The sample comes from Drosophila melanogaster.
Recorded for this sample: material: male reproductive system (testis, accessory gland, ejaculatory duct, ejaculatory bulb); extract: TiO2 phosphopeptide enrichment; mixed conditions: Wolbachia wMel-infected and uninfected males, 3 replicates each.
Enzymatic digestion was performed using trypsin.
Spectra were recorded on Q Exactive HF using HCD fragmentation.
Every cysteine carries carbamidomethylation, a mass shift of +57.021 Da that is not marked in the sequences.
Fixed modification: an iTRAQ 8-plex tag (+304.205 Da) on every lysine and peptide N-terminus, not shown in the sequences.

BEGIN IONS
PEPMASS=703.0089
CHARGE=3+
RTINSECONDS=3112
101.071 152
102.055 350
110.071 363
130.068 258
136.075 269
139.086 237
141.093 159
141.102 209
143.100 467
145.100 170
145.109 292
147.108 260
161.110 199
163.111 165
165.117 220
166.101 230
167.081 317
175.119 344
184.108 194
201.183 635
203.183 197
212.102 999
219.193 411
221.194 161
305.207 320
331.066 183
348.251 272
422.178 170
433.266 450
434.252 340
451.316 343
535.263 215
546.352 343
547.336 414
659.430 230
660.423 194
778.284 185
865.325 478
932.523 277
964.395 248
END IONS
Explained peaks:
y6: 865.325
b1: 433.266
imm(E): 102.055
y1: 175.119
b2: 546.352
b6: 932.523
imm(Y): 136.075
y7: 964.395
b3: 659.430
y4: 535.263
y5: 778.284
y3: 422.178
imm(Q): 101.071
ID: QLISGEPNVSY[Phospho]ICSR (0.99)
Theoretical neutral mass: 2106.0124 Da
Precursor mass error: -3.6 ppm
Matched intensity: 31%
Protein match: Putative glycogen synthase kinase-3 homolog (gskt, P83101)
Position in protein: 183-197
Protein's organism: Drosophila melanogaster
Measured neutral mass: 2106.005 Da
Residues the ladder does not order: S4-E6, P7-N8, C13-S14